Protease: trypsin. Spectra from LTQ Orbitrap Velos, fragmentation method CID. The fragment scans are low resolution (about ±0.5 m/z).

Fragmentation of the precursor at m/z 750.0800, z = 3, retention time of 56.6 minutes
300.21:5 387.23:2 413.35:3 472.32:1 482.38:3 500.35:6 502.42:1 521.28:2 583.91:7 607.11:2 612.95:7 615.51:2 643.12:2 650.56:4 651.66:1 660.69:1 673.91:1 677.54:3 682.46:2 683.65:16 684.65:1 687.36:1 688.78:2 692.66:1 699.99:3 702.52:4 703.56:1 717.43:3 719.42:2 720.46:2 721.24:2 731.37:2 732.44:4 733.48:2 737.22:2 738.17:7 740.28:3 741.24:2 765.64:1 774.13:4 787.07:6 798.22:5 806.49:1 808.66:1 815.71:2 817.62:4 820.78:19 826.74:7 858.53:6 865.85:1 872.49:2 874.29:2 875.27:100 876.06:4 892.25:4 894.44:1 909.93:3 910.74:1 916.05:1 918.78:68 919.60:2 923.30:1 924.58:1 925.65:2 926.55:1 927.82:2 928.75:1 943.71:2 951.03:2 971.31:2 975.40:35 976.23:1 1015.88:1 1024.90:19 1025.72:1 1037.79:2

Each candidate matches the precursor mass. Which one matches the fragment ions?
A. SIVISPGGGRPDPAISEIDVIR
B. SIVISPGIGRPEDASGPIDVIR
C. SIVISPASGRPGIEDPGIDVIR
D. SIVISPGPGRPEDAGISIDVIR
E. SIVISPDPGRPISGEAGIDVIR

Option D: SIVISPGPGRPEDAGISIDVIR. Count of matched b and y ions: 19 for A, 19 for B, 16 for C, 27 for D and 18 for E.

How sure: 0.99
Annotation:
- 875.27: y17^2
- 918.78: y18^2
- 975.40: y19^2
- 1024.90: y20^2
- 683.65: y20^3
- 826.74: y16^2
- 500.35: b5
- 798.22: y15^2
- 300.21: b3
- 774.13: b16^2
- 702.52: y6
- 717.43: b15^2
- 482.38: b5-18
- 413.35: b4
- 925.65: y9-18
- 643.12: y12^2
- 926.55: y9-18 13C
- 703.56: y6 13C